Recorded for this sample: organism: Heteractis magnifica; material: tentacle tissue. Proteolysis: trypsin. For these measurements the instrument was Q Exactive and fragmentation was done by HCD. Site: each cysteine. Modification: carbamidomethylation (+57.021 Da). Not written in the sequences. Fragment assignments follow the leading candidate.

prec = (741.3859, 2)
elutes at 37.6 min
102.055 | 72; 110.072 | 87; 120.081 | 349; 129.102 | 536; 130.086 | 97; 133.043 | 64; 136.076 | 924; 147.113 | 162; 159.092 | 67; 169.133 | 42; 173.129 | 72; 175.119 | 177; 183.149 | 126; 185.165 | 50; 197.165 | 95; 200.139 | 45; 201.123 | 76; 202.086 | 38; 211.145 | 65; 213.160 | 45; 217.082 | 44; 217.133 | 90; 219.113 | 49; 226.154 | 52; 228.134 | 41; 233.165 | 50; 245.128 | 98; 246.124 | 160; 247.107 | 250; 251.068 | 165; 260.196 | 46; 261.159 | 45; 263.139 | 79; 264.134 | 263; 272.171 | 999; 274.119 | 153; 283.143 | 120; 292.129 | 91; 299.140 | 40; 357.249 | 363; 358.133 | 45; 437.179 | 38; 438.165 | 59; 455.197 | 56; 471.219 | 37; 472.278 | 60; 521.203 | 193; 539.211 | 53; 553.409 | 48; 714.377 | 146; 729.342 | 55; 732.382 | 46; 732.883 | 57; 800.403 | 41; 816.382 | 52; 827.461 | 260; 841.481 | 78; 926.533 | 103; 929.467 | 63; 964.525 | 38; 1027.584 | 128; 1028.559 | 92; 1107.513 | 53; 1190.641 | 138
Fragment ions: 136.076 imm(Y), 129.102 y1-H2O, 357.249 y3, 264.134 a2, 827.461 y7, 147.113 y1, 274.119 b2-H2O, 714.377 y6, 1190.641 y10, 1027.584 y9, 926.533 y8, 130.086 y1-NH3, 292.129 b2, 472.278 y4, 438.165 b3-NH3, 732.883 precursor-H2O++ isotope, 455.197 b3, 539.211 b4-NH3, 1107.513 b9-H2O, 260.196 y2, 732.382 precursor-H2O++, 358.133 NQD internal, 437.179 b3-H2O, 471.219 LNQD internal
Putative peptide: QYYTVLNQDPLK
Certainty: 99%
Other contenders: none close
Chemical formula: C68H104N16O21; Calculated monoisotopic mass: 1480.7562 Da; Precursor error: +0.7 ppm; Intensity explained: 47%; Stretches of unproven order: Q1-Y2, N7-Q8